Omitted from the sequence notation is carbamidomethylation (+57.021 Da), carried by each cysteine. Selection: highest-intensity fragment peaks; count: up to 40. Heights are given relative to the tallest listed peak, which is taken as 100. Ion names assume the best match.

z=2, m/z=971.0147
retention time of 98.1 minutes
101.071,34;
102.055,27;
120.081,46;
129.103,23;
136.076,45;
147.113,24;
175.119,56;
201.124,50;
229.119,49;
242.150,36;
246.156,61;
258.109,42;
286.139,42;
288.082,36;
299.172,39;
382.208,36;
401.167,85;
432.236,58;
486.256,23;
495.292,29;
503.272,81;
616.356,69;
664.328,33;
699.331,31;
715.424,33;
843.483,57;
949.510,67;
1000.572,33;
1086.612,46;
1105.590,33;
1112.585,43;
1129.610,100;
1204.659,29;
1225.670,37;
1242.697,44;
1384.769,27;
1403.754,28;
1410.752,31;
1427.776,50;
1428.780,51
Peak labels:
175.12,y1+
246.16,y2+
432.24,y3+
503.27,y4+
616.36,y5+
715.42,y6+
843.48,y7+
1000.57,y8+
1129.61,y9+
1242.70,y10+
1427.78,y12+
229.12,b2+
286.14,b3+
401.17,b4+
699.33,b7+
1112.59,y9-NH3+
1225.67,y10-NH3+
1410.75,y12-NH3+
201.12,a2+
242.15,int QI
288.08,int DGD
299.17,int LGQ
101.07,Q immonium
102.06,E immonium
1428.78,y12+ isotope
Peptide: LDGDLGQIER[Deamidated]QVLAWAR 99%
Mods: citrullination on R10
Bond coverage: 14 of 16
Source protein: Envoplakin (EVPL, Q92817)
Position in protein: 534-550
Organism: Homo sapiens
Neutral mass: 1940.015 Da

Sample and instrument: Sampled organism(s): Homo sapiens. Sample details: material: saliva; clinical group: healthy; fraction: 6. Digestion of the proteins employed trypsin. Note that fragmentation was by HCD.